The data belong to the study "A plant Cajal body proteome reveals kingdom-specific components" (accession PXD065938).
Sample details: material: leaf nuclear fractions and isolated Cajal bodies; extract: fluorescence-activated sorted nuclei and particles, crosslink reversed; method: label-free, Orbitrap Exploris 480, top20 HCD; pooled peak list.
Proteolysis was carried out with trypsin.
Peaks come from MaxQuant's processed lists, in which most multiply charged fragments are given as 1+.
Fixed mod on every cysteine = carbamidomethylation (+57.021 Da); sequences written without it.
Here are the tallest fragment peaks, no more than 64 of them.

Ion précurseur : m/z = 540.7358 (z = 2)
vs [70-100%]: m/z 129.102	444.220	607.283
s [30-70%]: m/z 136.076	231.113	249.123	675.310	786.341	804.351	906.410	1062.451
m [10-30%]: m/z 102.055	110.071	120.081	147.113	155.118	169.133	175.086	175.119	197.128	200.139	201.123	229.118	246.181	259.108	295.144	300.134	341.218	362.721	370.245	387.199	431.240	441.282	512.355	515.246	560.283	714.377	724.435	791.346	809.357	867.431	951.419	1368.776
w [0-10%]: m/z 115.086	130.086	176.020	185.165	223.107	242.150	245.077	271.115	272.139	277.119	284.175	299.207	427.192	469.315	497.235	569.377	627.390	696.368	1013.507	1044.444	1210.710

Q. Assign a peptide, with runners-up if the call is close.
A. EFEDEFHK
Conf.: secure
Other possibilities: -

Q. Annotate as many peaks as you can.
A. y1 = 147.113, y2 = 284.175, y3 = 431.240, y4 = 560.283, y5 = 675.310, y6 = 804.351, y7 = 951.419, b2 = 277.119, y1-H2O = 129.102, y1-NH3 = 130.086, y6-H2O = 786.341, b2-H2O = 259.108, a1 = 102.055, a2 = 249.123, immonium H = 110.071, immonium F = 120.081